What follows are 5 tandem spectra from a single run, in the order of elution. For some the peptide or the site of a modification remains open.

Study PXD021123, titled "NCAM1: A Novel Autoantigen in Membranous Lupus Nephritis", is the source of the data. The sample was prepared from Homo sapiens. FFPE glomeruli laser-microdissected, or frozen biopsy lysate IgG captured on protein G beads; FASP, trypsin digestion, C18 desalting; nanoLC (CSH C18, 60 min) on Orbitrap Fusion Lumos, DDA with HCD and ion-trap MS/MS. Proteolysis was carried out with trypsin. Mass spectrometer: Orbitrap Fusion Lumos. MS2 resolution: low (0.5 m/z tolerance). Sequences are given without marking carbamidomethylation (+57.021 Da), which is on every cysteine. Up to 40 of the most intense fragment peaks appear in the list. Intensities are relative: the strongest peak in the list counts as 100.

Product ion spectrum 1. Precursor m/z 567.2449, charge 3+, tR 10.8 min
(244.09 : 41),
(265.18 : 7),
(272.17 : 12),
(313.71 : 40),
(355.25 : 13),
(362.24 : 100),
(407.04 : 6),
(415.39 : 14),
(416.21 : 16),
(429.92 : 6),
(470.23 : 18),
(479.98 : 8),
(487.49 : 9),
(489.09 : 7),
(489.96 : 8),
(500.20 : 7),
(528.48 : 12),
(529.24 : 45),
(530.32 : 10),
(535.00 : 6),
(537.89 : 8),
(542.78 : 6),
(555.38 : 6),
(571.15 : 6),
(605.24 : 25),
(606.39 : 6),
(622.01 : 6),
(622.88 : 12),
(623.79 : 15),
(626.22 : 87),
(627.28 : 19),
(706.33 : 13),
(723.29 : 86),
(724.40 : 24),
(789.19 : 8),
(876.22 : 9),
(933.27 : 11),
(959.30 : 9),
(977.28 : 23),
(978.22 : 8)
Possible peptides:
#1 DQEEIEDQSPPCPR, probability 0.90
Modifications: only the fixed ones
Molecular formula: C68H106N20O29S
Peak assignments: b2 at 244.09, y4^2 at 265.18, y2 at 272.17, y5^2 at 313.71, b3-18 at 355.25, y4 at 529.24, y4 iso1 at 530.32, b9^2 at 537.89, y5 at 626.22, y5 iso1 at 627.28

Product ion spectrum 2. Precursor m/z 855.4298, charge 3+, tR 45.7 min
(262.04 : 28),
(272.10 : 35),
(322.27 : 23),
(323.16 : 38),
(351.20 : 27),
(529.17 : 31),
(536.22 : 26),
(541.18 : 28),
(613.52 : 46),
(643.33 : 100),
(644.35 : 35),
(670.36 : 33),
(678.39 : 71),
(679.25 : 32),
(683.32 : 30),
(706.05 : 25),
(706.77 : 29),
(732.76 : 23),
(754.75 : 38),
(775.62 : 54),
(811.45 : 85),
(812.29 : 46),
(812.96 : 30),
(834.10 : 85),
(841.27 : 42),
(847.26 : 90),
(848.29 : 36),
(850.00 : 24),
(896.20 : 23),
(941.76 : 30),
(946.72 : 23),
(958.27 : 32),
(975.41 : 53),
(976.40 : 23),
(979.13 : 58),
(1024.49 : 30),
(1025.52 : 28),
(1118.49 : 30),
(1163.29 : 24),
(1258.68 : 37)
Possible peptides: not identified

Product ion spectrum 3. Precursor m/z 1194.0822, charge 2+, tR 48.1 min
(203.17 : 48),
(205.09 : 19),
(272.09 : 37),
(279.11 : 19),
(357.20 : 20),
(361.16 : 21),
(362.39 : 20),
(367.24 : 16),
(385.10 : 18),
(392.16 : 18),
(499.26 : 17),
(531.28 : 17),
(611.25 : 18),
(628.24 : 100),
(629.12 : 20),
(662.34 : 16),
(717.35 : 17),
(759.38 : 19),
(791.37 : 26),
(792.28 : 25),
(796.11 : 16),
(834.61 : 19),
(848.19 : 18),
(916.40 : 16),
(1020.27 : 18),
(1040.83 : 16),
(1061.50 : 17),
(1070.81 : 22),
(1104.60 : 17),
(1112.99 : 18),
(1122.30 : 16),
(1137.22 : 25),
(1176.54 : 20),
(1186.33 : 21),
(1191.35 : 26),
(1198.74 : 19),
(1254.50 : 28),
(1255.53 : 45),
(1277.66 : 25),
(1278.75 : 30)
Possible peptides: unidentified

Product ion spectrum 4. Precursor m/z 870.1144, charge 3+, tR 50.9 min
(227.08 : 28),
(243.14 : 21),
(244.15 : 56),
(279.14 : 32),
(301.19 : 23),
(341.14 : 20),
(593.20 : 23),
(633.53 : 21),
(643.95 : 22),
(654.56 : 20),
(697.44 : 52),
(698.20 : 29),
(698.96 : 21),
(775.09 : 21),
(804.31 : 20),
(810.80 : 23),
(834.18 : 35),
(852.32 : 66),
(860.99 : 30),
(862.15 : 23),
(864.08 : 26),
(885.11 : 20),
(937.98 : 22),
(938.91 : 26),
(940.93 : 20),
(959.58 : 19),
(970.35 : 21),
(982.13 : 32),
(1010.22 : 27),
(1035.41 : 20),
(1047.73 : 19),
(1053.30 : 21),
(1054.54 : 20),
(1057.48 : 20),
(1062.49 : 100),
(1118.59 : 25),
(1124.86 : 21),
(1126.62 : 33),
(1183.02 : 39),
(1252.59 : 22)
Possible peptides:
#1 QDQITNGMVNAISTGNWSLKRFK, probability 0.60
#2 something else, probability 0.40
Peak assignments: b2-17 at 227.08, b4^2 at 243.14, b2 at 244.15, y15^2 at 860.99, prec-18^3 at 864.08, b18^2 at 959.58, b9-17 at 970.35, y19^2 at 1062.49, y9-17 at 1118.59, y21^2 at 1183.02

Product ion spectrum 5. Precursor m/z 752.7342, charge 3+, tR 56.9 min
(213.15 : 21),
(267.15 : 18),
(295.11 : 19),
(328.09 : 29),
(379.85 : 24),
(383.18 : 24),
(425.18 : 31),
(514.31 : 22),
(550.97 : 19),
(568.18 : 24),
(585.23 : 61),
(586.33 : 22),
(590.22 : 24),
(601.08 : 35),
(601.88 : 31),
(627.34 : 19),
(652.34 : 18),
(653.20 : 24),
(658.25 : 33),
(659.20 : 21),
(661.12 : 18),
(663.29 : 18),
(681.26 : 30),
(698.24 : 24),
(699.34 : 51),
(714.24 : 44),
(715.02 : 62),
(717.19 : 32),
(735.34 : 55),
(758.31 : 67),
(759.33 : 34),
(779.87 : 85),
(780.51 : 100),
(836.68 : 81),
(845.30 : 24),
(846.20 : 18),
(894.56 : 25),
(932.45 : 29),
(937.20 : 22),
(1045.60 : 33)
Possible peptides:
#1 SCLPGVSQLLRRGDEVGSGLR, probability 0.90
Modifications: only the fixed ones
Molecular formula: C93H162N32O31S
From protein: Transcription factor HES-3 (HES3, Q5TGS1)
Residues: 71-91
Peak assignments: y10-18^2 or b14^3 at 514.31, b16^3 at 590.22, y12^2 at 658.25, y13^2 at 714.24, y7 at 717.19, y10 at 1045.60